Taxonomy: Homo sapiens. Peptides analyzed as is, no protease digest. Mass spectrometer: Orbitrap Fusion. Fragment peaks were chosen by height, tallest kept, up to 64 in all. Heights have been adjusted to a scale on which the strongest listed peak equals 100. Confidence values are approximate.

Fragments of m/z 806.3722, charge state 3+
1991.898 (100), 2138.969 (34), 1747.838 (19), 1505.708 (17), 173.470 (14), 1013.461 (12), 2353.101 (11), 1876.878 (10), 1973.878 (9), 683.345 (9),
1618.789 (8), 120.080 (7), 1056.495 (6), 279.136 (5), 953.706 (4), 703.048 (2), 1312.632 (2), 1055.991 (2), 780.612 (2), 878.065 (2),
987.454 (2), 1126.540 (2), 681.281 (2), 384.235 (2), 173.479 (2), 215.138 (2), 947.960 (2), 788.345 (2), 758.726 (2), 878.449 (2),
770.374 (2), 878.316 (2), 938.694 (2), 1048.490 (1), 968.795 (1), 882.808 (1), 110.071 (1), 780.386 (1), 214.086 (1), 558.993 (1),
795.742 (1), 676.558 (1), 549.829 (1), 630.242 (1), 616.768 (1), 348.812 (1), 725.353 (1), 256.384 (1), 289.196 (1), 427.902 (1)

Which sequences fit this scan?
RNLPSDSQDLGQHGLEEDFM(ox)L (confidence 99%)

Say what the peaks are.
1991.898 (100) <b18>, 2138.969 (34) <b19>, 1747.838 (19) <b16>, 1505.708 (17) <b14>, 173.470 (14) <?>, 1013.461 (12) <b9>, 2353.101 (11) <?>, 1876.878 (10) <b17>, 1973.878 (9) <b18-H2O>, 683.345 (9) <b6>,
1618.789 (8) <b15>, 120.080 (7) <Imm-F>, 1056.495 (6) <?>, 279.136 (5) <y2>, 953.706 (4) <?>, 703.048 (2) <?>, 1312.632 (2) <?>, 1055.991 (2) <?>, 780.612 (2) <?>, 878.065 (2) <?>,
987.454 (2) <b18-H2O 2+>, 1126.540 (2) <b10>, 681.281 (2) <?>, 384.235 (2) <b3>, 173.479 (2) <?>, 215.138 (2) <y2-CH4SO>, 947.960 (2) <?>, 788.345 (2) <?>, 758.726 (2) <?>, 878.449 (2) <?>,
770.374 (2) <b7>, 878.316 (2) <?>, 938.694 (2) <?>, 1048.490 (1) <?>, 968.795 (1) <?>, 882.808 (1) <?>, 110.071 (1) <Imm-H>, 780.386 (1) <?>, 214.086 (1) <?>, 558.993 (1) <?>,
795.742 (1) <?>, 676.558 (1) <?>, 549.829 (1) <?>, 630.242 (1) <?>, 616.768 (1) <?>, 348.812 (1) <?>, 725.353 (1) <?>, 256.384 (1) <?>, 289.196 (1) <?>, 427.902 (1) <?>

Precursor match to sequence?
The theoretical m/z is 806.3728, which gives an error of -0.7 ppm.